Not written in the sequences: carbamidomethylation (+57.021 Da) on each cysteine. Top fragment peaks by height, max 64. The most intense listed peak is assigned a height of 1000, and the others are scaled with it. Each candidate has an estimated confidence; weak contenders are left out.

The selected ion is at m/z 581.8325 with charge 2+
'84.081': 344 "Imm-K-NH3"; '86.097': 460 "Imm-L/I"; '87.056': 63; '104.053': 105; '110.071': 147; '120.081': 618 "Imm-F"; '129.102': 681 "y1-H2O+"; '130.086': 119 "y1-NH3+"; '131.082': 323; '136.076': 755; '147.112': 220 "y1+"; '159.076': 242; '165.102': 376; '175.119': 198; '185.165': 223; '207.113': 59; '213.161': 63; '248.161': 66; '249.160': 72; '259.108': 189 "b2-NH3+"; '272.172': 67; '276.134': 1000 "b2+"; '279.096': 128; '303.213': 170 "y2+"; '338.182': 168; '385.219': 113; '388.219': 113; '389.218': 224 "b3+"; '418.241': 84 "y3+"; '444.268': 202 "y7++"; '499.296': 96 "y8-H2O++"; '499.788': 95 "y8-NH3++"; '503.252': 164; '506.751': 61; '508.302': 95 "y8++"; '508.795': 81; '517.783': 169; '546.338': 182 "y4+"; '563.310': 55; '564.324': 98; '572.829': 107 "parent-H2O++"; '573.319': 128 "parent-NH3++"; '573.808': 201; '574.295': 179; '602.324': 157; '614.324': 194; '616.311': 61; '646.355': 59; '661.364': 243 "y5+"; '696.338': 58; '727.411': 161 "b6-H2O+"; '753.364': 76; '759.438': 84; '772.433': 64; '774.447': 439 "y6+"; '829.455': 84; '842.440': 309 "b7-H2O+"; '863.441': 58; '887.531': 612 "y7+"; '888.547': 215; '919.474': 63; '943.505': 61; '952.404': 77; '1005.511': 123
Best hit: FQIIDKDRK [0.99]
Monoisotopic mass: 1161.6506 Da | Precursor error: -0.1 ppm | Share of listed intensity explained: 54% | Bonds covered: 8 of 8 | Protein match: Glycerol-3-phosphate dehydrogenase (100113822, A0A7M7QC69) | Protein positions: 620-628 | Neutral mass: 1161.650 Da

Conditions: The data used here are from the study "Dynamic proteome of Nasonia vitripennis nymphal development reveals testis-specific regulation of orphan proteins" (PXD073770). organism=Nasonia vitripennis. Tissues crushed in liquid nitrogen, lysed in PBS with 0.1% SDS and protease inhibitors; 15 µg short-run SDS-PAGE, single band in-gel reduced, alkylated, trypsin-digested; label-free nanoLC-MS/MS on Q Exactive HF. The enzyme used for digestion was trypsin. Mass spectrometer used: Q Exactive HF.